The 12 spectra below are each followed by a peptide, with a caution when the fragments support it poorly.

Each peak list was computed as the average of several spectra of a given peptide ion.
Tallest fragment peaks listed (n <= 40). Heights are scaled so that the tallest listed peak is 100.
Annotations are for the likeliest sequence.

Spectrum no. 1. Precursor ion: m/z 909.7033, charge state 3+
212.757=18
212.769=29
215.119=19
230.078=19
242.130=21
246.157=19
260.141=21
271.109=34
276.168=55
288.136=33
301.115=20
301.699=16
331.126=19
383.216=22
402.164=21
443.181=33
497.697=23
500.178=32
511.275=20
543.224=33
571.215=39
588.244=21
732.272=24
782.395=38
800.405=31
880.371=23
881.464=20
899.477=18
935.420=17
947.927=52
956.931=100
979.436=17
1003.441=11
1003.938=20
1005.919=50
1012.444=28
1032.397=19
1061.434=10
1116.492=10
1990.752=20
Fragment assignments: 246.16 (y2) | 383.22 (y3) | 511.28 (y4) | 800.41 (y7) | 899.48 (y8) | 1116.49 (y9) | 1005.92 (y17++) | 288.14 (b2) | 588.24 (b5) | 782.40 (y7-H2O) | 881.46 (y8-H2O) | 1061.43 (y18-H2O++) | 500.18 (b4-NH3) | 571.22 (b5-NH3) | 260.14 (a2) | 301.12 (DNA internal) | 331.13 (TDN internal) | 402.16 (TDNA internal) | 443.18 (PTED internal)
Peptide: WTDNAEPTEDSSDYH[Phospho]VTTSQHAR 90%
Intensity explained: 44%

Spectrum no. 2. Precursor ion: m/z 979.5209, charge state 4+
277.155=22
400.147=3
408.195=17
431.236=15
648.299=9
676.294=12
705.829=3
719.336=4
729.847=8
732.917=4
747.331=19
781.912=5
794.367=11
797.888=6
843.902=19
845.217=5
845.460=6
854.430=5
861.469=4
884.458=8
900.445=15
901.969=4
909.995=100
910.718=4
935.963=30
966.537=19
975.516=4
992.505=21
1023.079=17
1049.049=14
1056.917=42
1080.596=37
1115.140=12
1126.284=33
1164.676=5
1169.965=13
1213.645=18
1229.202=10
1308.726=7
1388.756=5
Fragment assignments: 431.24 (y3) | 884.46 (y8) | 1308.73 (y12) | 732.92 (y13++) | 861.47 (y16++) | 910.00 (y17++) | 966.54 (y18++) | 1023.08 (y19++) | 1115.14 (y21++) | 1164.68 (y22++) | 1229.20 (y23++) | 1056.92 (y29+++) | 1080.60 (y30+++) | 1126.28 (y31+++) | 1169.97 (y32+++) | 1213.65 (y33+++) | 277.16 (b2) | 408.20 (b3) | 676.29 (b5) | 747.33 (b6) | 729.85 (b12++) | 794.37 (b13++) | 843.90 (b14++) | 900.45 (b15++) | 935.96 (b16++) | 992.51 (b17++) | 1049.05 (b18++) | 648.30 (a5) | 719.34 (a6) | 400.15 (MMH internal)
Peptide: YIMMHAPTERLDEVIALLPGAERPTILPLAGDQQR 99%
Intensity explained: 92%

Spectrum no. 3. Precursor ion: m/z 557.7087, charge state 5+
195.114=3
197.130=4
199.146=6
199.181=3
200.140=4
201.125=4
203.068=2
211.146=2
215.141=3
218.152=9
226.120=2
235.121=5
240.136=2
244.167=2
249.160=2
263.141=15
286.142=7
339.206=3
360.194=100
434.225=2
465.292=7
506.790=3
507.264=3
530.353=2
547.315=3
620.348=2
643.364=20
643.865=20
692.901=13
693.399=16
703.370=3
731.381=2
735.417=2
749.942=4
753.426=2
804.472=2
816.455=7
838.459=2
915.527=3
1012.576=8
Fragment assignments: 218.15 (y2) | 703.37 (y6) | 816.46 (y7) | 915.53 (y8) | 1012.58 (y9) | 506.79 (y9++) | 199.15 (b2) | 200.14 (y2-H2O) | 201.13 (y2-NH3)
Peptide: VVSNAN[Deamidated]KVNLKFEEAKPVLEDQLAK 35% / VVSN[Deamidated]ANKVNLKFEEAKPVLEDQLAK 30% / VVSNANKVN[Deamidated]LKFEEAKPVLEDQLAK 25%
The fragments leave the site open.

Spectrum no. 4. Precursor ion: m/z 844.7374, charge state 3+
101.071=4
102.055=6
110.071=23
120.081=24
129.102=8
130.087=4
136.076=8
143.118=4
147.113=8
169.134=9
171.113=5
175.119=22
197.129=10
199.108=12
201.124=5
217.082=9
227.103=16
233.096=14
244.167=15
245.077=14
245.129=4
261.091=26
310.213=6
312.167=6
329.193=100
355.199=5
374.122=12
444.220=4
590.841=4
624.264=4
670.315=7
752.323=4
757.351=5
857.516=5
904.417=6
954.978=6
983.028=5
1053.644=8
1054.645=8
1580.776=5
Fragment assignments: 175.12 (y1) | 329.19 (y3) | 444.22 (y4) | 670.32 (y13++) | 954.98 (y18++) | 245.08 (b2) | 374.12 (b3) | 624.26 (b5) | 752.32 (b6) | 312.17 (y3-NH3) | 217.08 (a2) | 143.12 (IG-CO internal) | 171.11 (IG internal) | 101.07 (immonium Q) | 102.06 (immonium E) | 110.07 (immonium H) | 120.08 (immonium F)
Peptide: DEELHQVLTQIGSGVFSPEDPGR and a sodium ion in place of a proton (+21.982 Da), position not fixed by the fragments 90%

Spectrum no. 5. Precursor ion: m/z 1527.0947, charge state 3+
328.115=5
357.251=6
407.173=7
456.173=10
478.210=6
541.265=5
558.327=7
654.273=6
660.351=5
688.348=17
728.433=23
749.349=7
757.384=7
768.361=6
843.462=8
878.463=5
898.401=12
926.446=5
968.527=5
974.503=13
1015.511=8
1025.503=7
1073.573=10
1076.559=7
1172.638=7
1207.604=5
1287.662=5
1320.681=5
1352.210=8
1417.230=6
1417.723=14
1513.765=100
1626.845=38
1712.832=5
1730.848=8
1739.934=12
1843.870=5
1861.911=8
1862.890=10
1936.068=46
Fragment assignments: 357.25 (y3) | 558.33 (y5) | 728.43 (y7) | 843.46 (y8) | 974.50 (y9) | 1073.57 (y10) | 1172.64 (y11) | 1287.66 (y12) | 1513.77 (y14) | 757.38 (y14++) | 1626.85 (y15) | 1739.93 (y16) | 1936.07 (y18) | 968.53 (y18++) | 407.17 (b3) | 478.21 (b4) | 688.35 (b6) | 1015.51 (b9) | 1730.85 (b16) | 1712.83 (b16-H2O) | 660.35 (a6) | 328.12 (PDD internal) | 456.17 (PDDQ internal) | 654.27 (PTPDDQ internal)
Peptide: YWGAPIPMVTLEDGTVM[Oxidation]PTPDDQLPVILPEDVVMDGINSPIK 85%
Intensity explained: 76%

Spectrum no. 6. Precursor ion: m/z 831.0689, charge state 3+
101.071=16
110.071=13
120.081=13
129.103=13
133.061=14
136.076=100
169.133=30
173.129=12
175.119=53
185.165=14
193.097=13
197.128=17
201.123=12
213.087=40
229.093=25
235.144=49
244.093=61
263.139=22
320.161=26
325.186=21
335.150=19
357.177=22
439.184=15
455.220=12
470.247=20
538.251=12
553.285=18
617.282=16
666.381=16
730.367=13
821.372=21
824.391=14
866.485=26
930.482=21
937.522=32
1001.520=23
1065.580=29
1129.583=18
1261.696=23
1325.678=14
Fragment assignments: 175.12 (y1) | 470.25 (y4) | 617.28 (y5) | 730.37 (y6) | 930.48 (y8) | 1001.52 (y9) | 1129.58 (y10) | 263.14 (b2) | 320.16 (b3) | 553.29 (y5-CH4SO) | 357.18 (y6-NH3++) | 866.49 (y8-CH4SO) | 937.52 (y9-CH4SO) | 1065.58 (y10-CH4SO) | 1261.70 (y12-CH4SO) | 235.14 (a2) | 169.13 (PV-CO internal) | 173.13 (SL-CO internal) | 197.13 (PV internal) | 201.12 (SL internal) | 213.09 (PD internal) | 325.19 (PVQ internal) | 439.18 (PDEP internal) | 455.22 (IPDE internal) | 538.25 (PDEPV internal) | 101.07 (immonium Q) | 110.07 (immonium H) | 136.08 (immonium Y)
Peptide: VYGYNN[Deamidated]IPDEPVQASLIM[Oxidation]GTHR 50% / VYGYN[Deamidated]NIPDEPVQASLIM[Oxidation]GTHR 40%
The fragments leave the site open.

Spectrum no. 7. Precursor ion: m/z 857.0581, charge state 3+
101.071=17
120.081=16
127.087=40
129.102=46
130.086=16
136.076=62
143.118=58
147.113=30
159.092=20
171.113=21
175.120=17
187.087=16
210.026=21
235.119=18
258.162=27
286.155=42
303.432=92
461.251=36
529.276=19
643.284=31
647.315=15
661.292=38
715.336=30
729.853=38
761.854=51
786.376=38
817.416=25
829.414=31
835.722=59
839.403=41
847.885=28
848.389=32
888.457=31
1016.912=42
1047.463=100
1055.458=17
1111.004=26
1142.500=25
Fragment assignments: 147.11 (y1) | 461.25 (y3) | 647.32 (y5) | 817.42 (y7) | 888.46 (y8) | 761.85 (y13++) | 1142.50 (y19++) | 286.16 (b2) | 1047.46 (b8) | 129.10 (y1-H2O) | 130.09 (y1-NH3) | 729.85 (y13-CH4SO++) | 258.16 (a2) | 835.72 (prec-CH4SO+++) | 101.07 (immonium Q) | 120.08 (immonium F) | 159.09 (immonium W)
Peptide: VWFDNRNDPDM[Oxidation]M[Oxidation]KAGIADWQK 90%
Intensity explained: 45%

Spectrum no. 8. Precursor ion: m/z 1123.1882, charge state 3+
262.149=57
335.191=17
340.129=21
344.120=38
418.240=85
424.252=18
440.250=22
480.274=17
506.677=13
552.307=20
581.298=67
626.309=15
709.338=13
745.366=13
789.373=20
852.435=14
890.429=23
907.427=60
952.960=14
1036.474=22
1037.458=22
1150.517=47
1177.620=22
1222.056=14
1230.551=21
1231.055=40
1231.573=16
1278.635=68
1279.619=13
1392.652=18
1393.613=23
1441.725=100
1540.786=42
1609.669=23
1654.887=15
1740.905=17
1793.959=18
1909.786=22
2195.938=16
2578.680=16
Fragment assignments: 262.15 (y2) | 418.24 (y4) | 581.30 (y5) | 1036.47 (y8) | 1150.52 (y9) | 1393.61 (y11) | 1609.67 (y13) | 1909.79 (y15) | 1231.06 (y21++) | 1222.06 (y21-H2O++) | 789.37 (b8-NH3) | 890.43 (b9-NH3) | 1441.73 (b15-NH3) | 424.25 (PGIGV internal) | 552.31 (PGIGVQ internal) | 1231.57 (y21++ M+1)
Peptide: YTNGGLTVTPGIGVQWNSEN[Deamidated]QNEYYYGVSR 60% / YTN[Deamidated]GGLTVTPGIGVQWNSENQNEYYYGVSR 20%
The fragments leave the site open.

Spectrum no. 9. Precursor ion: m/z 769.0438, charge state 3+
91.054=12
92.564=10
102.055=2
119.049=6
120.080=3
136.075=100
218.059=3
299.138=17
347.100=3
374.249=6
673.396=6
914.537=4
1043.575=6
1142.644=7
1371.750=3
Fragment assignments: 374.25 (y3) | 673.40 (y6) | 914.54 (y8) | 1043.58 (y9) | 1142.64 (y10) | 299.14 (a2) | 218.06 (GGC internal) | 347.10 (GGCE internal) | 102.06 (immonium E) | 136.08 (immonium Y)
Peptide: YYGGCEYVDIVEQLAIDRAK 90%
Intensity explained: 81%

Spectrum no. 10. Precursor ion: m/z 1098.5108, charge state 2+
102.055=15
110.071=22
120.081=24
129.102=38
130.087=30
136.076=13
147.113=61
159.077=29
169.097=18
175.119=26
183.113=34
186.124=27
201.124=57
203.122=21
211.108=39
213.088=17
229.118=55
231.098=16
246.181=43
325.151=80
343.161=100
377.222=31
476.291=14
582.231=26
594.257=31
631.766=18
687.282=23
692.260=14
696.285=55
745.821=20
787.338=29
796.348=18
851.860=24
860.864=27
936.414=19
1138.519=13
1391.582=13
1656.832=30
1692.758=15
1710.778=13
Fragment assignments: 147.11 (y1) | 246.18 (y2) | 377.22 (y3) | 476.29 (y4) | 229.12 (b2) | 343.16 (b3) | 692.26 (b6) | 1391.58 (b13) | 129.10 (y1-H2O) | 130.09 (y1-NH3) | 211.11 (b2-H2O) | 325.15 (b3-H2O) | 787.34 (b7-H2O) | 102.06 (a1) | 201.12 (a2) | 213.09 (TE-H2O internal) | 231.10 (TE internal)
Peptide: EVNVPDIGGDEVEVTEVMVK plus a potassium ion in place of a proton (+37.956 Da), site not determined 90%

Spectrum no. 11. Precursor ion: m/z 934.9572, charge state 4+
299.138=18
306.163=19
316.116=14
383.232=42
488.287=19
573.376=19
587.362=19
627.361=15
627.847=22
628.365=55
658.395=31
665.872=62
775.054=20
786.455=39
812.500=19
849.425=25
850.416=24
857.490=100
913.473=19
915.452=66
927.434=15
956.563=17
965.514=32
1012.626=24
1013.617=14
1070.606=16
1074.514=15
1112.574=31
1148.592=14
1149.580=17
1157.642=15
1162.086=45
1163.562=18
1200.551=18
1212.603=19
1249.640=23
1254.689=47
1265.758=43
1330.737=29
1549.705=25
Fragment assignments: 965.51 (y9) | 1112.57 (y10) | 1249.64 (y11) | 1162.09 (y21++) | 775.05 (y21+++) | 1212.60 (y22++) | 1200.55 (b10) | 306.16 (a2)
Peptide: WFNESKGFGFITPEDGSKDVFVHFSAIQTNGFK 60%

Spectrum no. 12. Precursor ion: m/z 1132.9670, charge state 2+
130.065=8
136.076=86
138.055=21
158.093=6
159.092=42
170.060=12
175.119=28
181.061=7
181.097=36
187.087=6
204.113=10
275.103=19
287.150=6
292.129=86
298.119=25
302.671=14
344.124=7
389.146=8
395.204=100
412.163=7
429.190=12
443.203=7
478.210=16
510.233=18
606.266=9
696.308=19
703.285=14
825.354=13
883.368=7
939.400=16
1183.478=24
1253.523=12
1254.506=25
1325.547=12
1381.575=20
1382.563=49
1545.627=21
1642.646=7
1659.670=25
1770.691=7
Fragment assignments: 175.12 (y1) | 395.20 (y3) | 510.23 (y4) | 696.31 (y5) | 825.35 (y6) | 939.40 (y7) | 1183.48 (y9) | 1254.51 (y10) | 1325.55 (y11) | 1382.56 (y12) | 1545.63 (y13) | 1659.67 (y14) | 292.13 (b2) | 478.21 (b3) | 606.27 (b4) | 883.37 (b6) | 158.09 (y1-NH3) | 1642.65 (y14-NH3) | 1770.69 (y15-NH3) | 275.10 (b2-NH3) | 703.29 (b5-NH3) | 429.19 (WQN internal) | 443.20 (QWQ internal) | 136.08 (immonium Y) | 159.09 (immonium W)
Peptide: YQWQNYGAAN[Deamidated]ENEWDGYR 90% / YQWQNYGAANEN[Deamidated]EWDGYR 5%
The fragments leave the site open.
Intensity explained: 77%

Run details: This sample is of Escherichia coli origin. Fragmentation technique: HCD.